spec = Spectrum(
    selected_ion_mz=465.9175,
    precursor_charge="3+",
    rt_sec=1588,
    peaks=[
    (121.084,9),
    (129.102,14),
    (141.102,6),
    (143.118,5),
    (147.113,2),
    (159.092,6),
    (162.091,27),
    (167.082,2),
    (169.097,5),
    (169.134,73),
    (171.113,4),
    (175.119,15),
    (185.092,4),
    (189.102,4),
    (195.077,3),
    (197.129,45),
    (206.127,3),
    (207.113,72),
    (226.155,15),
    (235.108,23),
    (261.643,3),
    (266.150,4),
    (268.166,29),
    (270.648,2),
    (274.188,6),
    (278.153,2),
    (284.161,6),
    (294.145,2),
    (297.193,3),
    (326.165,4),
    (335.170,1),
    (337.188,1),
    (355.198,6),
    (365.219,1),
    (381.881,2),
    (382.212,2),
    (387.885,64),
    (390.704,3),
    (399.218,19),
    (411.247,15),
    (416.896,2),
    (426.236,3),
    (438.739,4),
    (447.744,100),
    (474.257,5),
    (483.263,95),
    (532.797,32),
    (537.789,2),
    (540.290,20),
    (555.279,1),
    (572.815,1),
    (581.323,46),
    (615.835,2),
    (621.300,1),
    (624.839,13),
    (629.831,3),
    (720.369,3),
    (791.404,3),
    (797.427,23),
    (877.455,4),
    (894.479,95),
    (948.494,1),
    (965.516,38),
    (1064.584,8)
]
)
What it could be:
- FSPVAPKEEHVR (confidence 0.99)
Mods: none; Calculated mass: 1394.7306 Da; Mass error: +0.0 ppm; Intensity explained: 92%; Bond coverage: 11 of 11; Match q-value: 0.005; Organism: Homo sapiens; Observed mass: 1394.731 Da; Residues the ladder does not order: none
Identified fragments: y1 (175.119); y2 (274.188); y3 (411.247); y3++ (206.127); y4 (540.290); y4++ (270.648); y5++ (335.170); y6 (797.427); y6++ (399.218); y7 (894.479); y7++ (447.744); y8 (965.516); y8++ (483.263); y9 (1064.584); y9++ (532.797); y10++ (581.323); y10+++ (387.885); y11++ (624.839); y11+++ (416.896); b2 (235.108); y4-H2O++ (261.643); y5-H2O++ (326.165); y6-NH3++ (390.704); y7-NH3 (877.455); y7-H2O++ (438.739); y8-NH3 (948.494); y8-H2O++ (474.257); y10-NH3++ (572.815); y11-H2O++ (615.835); a2 (207.113); int(AP-CO) (141.102); int(VA-CO) (143.118); int(SP-H2O) (167.082); int(AP) (169.097); int(PV-CO) (169.134); int(VA) (171.113); int(SP) (185.092); int(PV) (197.129); int(PK) (226.155); int(SPV-H2O) (266.150); int(PVA) (268.166); int(SPV) (284.161); int(APK) (297.193); int(PKE-H2O) (337.188); int(PKE) (355.198); int(PVAP) (365.219); int(APKE) (426.236); int(PKEEH) (621.300); int(PKEEHV) (720.369)

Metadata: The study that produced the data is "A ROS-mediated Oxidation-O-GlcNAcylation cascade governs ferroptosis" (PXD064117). The material is from Homo sapiens. Sample details: material: gel band of OGT protein; extract: SDS-PAGE in-gel trypsin digest. Digestion of the proteins employed trypsin. Precursors were fragmented using HCD; instrument: Orbitrap Fusion Lumos.